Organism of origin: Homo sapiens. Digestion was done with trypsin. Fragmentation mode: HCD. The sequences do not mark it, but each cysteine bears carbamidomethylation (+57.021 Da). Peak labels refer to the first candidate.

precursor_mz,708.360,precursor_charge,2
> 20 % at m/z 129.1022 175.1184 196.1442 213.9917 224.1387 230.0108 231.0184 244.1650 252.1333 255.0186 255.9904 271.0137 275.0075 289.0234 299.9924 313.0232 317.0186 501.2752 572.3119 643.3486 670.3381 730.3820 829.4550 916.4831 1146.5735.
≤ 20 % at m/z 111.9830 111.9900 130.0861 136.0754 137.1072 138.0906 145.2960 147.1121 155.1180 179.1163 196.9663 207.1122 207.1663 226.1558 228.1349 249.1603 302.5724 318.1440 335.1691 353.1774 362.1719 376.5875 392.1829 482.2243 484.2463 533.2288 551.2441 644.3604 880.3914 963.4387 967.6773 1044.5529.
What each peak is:
175.1184 → y1 +R
501.2752 → y5
572.3119 → y6 +A
643.3486 → y7 +A
730.3820 → y8 +S
829.4550 → y9 +V
916.4831 → y10 +S
1146.5735 → y12 +TE
484.2463 → y5-NH3
252.1333 → b2-H2O
353.1774 → b3-H2O
482.2243 → b4-H2O
Sequence: [+42.0106]-LNTESVSAAPSAAR
Posterior probability: 0.99
Other candidates: none found
PTMs: acetylation on the N-terminus
Theoretical neutral mass: 1414.7052 Da
Backbone bonds with an ion: 8 of 13
Source protein: CST complex subunit STN1 (STN1, Q9H668)
Residues: 92-105
Protein's organism: Homo sapiens
Measured neutral mass: 1414.705 Da
Order not shown by the fragments: L1-N2, T3-E4, P10-A13